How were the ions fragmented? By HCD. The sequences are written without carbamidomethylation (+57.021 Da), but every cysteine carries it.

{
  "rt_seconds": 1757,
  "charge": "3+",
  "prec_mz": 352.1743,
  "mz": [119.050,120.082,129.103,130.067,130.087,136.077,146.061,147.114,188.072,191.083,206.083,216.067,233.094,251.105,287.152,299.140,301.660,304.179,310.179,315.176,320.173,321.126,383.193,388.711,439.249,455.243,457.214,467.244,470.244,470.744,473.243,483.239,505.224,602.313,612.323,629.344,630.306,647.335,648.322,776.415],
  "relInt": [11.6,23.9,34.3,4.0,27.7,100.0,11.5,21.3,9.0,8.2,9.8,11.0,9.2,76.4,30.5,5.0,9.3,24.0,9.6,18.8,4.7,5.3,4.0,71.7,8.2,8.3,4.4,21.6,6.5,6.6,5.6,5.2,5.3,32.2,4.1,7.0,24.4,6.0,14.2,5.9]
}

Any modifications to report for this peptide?
No, none.

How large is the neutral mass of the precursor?
Neutral mass: 1053.501 Da; formula: (m/z − 1.00728) × 3.

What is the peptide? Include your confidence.
DYFRYYK, 99%

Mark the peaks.
120.082: F immonium
129.103: y1-H2O
130.087: y1-NH3
136.077: Y immonium
147.114: y1
251.105: a2
304.179: int FR
310.179: y2
315.176: y4^2
320.173: int RY
388.711: y5^2
467.244: int YFR
470.244: y6^2
470.744: y6^2 iso1
473.243: y3
483.239: int RYY
612.323: y4-NH3
629.344: y4
630.306: int YFRY
776.415: y5